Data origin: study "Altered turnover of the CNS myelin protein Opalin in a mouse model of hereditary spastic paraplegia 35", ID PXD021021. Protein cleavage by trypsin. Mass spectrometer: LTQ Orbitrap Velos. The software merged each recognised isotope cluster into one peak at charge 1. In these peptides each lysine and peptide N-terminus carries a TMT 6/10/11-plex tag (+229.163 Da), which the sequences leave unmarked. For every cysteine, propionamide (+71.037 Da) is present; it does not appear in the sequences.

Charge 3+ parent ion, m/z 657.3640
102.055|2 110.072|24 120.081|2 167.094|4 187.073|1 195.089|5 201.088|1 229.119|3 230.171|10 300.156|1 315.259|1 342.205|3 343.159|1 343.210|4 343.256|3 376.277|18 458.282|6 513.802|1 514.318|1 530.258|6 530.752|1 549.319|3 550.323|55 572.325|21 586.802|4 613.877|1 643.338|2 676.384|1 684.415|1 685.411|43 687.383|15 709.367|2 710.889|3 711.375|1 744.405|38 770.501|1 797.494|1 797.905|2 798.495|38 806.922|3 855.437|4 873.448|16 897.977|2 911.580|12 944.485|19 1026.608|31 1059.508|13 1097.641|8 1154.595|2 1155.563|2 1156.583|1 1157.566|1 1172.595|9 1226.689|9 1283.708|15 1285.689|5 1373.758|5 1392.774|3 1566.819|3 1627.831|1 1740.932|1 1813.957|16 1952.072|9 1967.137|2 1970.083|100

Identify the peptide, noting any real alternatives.
* LDNILLDAEGHCK [firm, 99%]

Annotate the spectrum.
mz,ion
376.28,y1
550.32,y2
687.38,y3
744.41,y4
873.45,y5
944.49,y6
1059.51,y7
530.26,y7²⁺
1172.60,y8
586.80,y8²⁺
1285.69,y9
643.34,y9²⁺
1627.83,y12
343.26,b1
458.28,b2
572.33,b3
685.41,b4
798.50,b5
911.58,b6
1026.61,b7
1097.64,b8
1226.69,b9
1283.71,b10
710.89,b11²⁺
797.91,b12²⁺
855.44,y5-H2O
1154.60,y8-H2O
1155.56,y8-NH3
315.26,a1
770.50,a5
1970.08,parent
167.09,int. GH-CO
187.07,int. DA
195.09,int. GH
201.09,int. AE
229.12,int. LD
300.16,int. LDA
342.21,int. LLD
102.06,imm E
110.07,imm H
230.17,cleaved tag

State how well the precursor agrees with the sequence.
Using the theoretical m/z of 657.3642, one obtains an error of -0.3 ppm.